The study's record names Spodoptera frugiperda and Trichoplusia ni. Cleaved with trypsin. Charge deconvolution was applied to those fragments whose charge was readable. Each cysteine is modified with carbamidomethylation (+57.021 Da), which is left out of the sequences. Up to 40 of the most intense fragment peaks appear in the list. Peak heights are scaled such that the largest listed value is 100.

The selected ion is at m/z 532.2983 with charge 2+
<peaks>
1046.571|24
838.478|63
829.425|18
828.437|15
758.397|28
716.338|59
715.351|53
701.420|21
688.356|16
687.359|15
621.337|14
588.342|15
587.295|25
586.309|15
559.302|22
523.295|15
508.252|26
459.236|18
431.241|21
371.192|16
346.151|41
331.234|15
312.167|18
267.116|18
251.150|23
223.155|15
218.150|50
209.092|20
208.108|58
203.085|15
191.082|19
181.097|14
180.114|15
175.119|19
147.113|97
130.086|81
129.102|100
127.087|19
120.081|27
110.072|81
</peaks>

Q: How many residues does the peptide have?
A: Length: 9 residues.

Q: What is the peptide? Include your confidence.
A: QPHLQELAK - confident, 99%

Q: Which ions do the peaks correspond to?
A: 147.11 [y1 +K], 218.15 [y2 +A], 331.23 [y3 +L], 701.42 [y6 +LQE], 838.48 [y7 +H], 129.10 [y1-H2O], 130.09 [y1-NH3], 208.11 [b2-H2O], 209.09 [b2-NH3], 346.15 [b3-NH3], 459.24 [b4-NH3], 586.31 [b5-H2O], 587.30 [b5-NH3], 715.35 [b6-H2O], 716.34 [b6-NH3], 828.44 [b7-H2O], 829.43 [b7-NH3], 523.30 [prec-H2O++], 223.16 [int HL-CO], 251.15 [int HL], 371.19 [int LQE], 508.25 [int HLQE], 110.07 [immonium H]

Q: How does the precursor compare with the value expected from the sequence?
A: Calc. m/z 532.2984, error -0.1 ppm.

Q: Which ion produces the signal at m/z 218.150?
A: The m/z 218.150 peak is y2, meaning the last 2 residues (AK), charge 1+.

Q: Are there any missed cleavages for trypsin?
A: Missed cleavages: none.